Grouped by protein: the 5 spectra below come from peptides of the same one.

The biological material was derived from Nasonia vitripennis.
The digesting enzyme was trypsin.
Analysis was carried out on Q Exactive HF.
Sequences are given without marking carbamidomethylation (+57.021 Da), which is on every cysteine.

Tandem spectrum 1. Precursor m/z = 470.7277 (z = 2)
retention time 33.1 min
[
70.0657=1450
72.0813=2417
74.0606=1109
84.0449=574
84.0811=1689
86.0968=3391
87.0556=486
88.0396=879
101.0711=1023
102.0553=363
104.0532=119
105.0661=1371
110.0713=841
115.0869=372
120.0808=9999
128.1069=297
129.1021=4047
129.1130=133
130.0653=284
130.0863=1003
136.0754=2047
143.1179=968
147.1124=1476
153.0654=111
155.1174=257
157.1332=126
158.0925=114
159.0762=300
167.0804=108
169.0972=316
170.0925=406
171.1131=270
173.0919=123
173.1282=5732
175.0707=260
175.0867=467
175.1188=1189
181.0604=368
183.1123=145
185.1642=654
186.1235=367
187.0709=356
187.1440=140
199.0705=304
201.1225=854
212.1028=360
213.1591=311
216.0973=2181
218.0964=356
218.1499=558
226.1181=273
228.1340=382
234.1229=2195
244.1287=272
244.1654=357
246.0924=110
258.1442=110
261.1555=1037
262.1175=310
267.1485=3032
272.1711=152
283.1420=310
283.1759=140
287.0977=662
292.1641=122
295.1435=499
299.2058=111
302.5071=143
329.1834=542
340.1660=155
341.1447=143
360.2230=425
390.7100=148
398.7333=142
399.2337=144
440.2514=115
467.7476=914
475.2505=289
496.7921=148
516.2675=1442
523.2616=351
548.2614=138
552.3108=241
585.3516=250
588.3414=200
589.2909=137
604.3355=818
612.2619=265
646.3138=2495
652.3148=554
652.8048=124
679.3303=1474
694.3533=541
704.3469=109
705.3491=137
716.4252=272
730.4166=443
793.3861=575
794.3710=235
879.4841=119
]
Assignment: FFGNDVNK (99%)
Assignments: 120.0808 = imm. F; 129.1021 = y1-H2O; 267.1485 = a2; 646.3138 = y6; 72.0813 = imm. V; 84.0811 = imm. K-NH3; 147.1124 = y1; 261.1555 = y2; 130.0863 = y1-NH3; 88.0396 = imm. D; 287.0977 = internal GND; 793.3861 = y7; 295.1435 = b2; 87.0556 = imm. N; 360.2230 = y3; 475.2505 = y4; 244.1287 = y2-NH3; 589.2909 = y5

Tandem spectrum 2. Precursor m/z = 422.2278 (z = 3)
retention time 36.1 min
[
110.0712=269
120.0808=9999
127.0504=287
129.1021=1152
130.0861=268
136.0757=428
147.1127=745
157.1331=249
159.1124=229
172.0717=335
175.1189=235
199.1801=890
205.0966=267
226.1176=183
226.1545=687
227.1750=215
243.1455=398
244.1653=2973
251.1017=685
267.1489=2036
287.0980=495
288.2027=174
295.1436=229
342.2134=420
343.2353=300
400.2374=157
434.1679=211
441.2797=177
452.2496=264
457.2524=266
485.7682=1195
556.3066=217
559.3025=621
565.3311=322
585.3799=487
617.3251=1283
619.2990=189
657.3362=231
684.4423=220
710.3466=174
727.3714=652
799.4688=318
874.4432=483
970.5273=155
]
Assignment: FFGNDVNKVPK (99%)
Assignments: 120.0808 = imm. F; 244.1653 = y2; 267.1489 = a2; 485.7682 = y9^2+; 129.1021 = y1-H2O; 147.1127 = y1; 226.1545 = y2-H2O; 559.3025 = y10^2+; 287.0980 = internal GND; 585.3799 = y5; 342.2134 = internal VNK; 243.1455 = internal NK; 172.0717 = internal GN; 799.4688 = y7; 343.2353 = y3; 130.0861 = y1-NH3; 205.0966 = internal FG; 457.2524 = y8^2+; 295.1436 = b2; 684.4423 = y6; 434.1679 = internal FGND; 441.2797 = internal VNKV; 400.2374 = y7^2+; 970.5273 = y9

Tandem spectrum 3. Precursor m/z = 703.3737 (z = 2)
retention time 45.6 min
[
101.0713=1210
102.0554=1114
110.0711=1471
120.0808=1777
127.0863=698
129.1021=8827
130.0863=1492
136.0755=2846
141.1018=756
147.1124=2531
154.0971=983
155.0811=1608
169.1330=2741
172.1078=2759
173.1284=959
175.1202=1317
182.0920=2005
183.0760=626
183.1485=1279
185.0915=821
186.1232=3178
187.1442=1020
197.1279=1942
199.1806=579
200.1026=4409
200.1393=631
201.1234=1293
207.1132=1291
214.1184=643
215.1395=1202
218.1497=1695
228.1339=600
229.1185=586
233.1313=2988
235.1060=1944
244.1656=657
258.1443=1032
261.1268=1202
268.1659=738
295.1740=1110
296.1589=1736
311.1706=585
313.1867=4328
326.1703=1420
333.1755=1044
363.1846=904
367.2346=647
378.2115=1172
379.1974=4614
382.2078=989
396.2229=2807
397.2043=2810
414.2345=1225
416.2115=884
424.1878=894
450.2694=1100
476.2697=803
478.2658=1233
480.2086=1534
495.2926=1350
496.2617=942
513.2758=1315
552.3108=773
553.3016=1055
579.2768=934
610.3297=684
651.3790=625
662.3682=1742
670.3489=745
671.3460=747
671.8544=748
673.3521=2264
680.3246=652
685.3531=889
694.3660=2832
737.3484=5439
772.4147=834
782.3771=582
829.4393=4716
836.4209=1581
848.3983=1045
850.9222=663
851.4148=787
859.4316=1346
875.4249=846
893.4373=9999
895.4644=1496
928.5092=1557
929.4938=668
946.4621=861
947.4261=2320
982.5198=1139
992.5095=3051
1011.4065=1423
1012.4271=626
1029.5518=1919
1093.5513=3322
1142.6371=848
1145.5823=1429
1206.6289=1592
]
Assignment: QALTVGVGTVM[+15.9949]DAK (99%)
Assignments: 893.4373 = y9; 129.1021 = y1-H2O; 737.3484 = y7; 829.4393 = y9-CH4SO; 200.1026 = b2; 313.1867 = b3; 1093.5513 = y11; 992.5095 = y10; 694.3660 = parent-H2O^2+; 397.2043 = b4-NH3; 396.2229 = b4-H2O; 172.1078 = a2; 147.1124 = y1; 673.3521 = y7-CH4SO; 182.0920 = b2-H2O; 197.1279 = internal LT-H2O; 1029.5518 = y11-CH4SO; 296.1589 = b3-NH3; 218.1497 = y2; 1206.6289 = y12; 836.4209 = y8; 928.5092 = y10-CH4SO; 480.2086 = y4; 130.0863 = y1-NH3; 495.2926 = b5-H2O; 201.1234 = y2-NH3; 414.2345 = b4; 101.0713 = a1; 215.1395 = internal LT; 295.1740 = b3-H2O; 553.3016 = b6-NH3; 333.1755 = y3; 258.1443 = internal TVG; 187.1442 = internal LT-CO; 579.2768 = y5; 416.2115 = y4-CH4SO; 1142.6371 = y12-CH4SO; 875.4249 = y9-H2O; 772.4147 = y8-CH4SO; 552.3108 = b6-H2O; 680.3246 = y6; 214.1184 = internal GVG; 200.1393 = y2-H2O; 183.0760 = b2-NH3; 651.3790 = b7-H2O

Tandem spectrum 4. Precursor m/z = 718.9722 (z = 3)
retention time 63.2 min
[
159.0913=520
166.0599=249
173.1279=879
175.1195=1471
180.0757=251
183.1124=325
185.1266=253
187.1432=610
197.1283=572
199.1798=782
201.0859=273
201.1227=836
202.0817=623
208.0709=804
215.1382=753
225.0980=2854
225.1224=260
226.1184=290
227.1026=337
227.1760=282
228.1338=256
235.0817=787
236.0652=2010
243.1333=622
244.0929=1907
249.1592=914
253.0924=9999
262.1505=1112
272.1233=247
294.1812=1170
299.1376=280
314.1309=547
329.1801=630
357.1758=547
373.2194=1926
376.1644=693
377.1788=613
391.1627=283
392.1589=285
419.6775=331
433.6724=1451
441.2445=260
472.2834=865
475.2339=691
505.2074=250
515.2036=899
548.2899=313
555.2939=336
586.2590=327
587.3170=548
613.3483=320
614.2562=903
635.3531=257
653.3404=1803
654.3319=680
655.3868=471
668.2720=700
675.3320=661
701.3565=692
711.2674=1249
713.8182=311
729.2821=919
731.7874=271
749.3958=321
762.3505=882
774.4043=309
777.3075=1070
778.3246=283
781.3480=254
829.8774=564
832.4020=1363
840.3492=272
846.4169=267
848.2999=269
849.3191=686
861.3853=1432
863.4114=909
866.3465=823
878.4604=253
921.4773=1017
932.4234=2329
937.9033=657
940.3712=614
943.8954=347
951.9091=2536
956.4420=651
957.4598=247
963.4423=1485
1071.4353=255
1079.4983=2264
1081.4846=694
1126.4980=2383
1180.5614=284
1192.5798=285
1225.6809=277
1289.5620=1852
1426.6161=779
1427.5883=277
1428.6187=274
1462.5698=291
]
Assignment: DHPESYHYYMYNNFFK (99%)
Assignments: 253.0924 = b2; 225.0980 = a2; 951.9091 = y14^2+; 1126.4980 = y8; 1289.5620 = y9; 963.4423 = y7; 433.6724 = b7^2+; 832.4020 = y6; 711.2674 = b6-H2O; 294.1812 = y2; 729.2821 = b6; 614.2562 = internal PESYH; 515.2036 = b8^2+; 866.3465 = b7; 235.0817 = b2-H2O; 1426.6161 = y10; 849.3191 = b13-NH3^2+; 555.2939 = y4; 713.8182 = y10^2+; 441.2445 = y3
Another precursor seems to contribute: AEACCQQLSELNNYVPTR (3+), giving 175.1195 = y1; 201.0859 = b2; 272.1233 = b3; 373.2194 = y3; 472.2834 = y4; 635.3531 = y5; 749.3958 = y6; 848.2999 = b7

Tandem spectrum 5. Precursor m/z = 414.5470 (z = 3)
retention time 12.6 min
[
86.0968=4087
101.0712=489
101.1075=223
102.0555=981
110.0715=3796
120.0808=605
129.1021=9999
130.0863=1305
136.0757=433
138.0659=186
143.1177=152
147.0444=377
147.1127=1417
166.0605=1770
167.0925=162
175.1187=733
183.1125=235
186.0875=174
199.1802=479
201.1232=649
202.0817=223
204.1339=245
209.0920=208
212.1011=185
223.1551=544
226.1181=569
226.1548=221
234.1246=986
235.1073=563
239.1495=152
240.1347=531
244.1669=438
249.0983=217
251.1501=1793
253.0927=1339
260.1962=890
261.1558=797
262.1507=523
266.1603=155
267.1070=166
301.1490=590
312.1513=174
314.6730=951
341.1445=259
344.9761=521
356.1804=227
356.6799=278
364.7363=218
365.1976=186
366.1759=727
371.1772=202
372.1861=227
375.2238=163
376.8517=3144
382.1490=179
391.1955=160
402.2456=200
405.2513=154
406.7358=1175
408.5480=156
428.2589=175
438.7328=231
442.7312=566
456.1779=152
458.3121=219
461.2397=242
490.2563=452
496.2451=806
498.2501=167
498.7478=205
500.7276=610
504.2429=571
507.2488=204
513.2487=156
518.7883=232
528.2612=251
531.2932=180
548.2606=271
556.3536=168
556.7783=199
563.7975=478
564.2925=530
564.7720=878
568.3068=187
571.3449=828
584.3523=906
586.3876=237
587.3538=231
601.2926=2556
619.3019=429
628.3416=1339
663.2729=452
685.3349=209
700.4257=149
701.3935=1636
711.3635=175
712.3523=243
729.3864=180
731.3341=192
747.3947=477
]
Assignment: IHDFKPNENK (99%)
Assignments: 129.1021 = y1-H2O; 86.0968 = imm. L/I; 110.0715 = imm. H; 376.8517 = y9^3+; 601.2926 = y5; 251.1501 = b2; 147.1127 = y1; 130.0863 = y1-NH3; 102.0555 = imm. E; 564.7720 = y9^2+; 496.2451 = y8^2+; 261.1558 = y2; 366.1759 = b3; 120.0808 = imm. F; 301.1490 = y5^2+; 504.2429 = y4; 223.1551 = a2; 356.6799 = y6-NH3^2+; 548.2606 = b9^2+; 341.1445 = internal PNE; 712.3523 = y6-NH3; 438.7328 = y7^2+; 372.1861 = y3-H2O; 101.1075 = imm. K; 365.1976 = y6^2+; 729.3864 = y6; 391.1955 = internal DFK; 513.2487 = b4; 408.5480 = parent-H2O^3+

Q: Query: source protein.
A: Glucosamine-6-phosphate isomerase (100115436, A0A7M7GHZ8).

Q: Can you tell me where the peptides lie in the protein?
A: IHDFKPNENK (24-33), DHPESYHYYMYNNFFK (80-95), FFGNDVNK (173-180), FFGNDVNKVPK (173-183), QALTVGVGTVMDAK (184-197).

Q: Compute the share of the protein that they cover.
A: 18% of the sequence (51 out of 281 residues).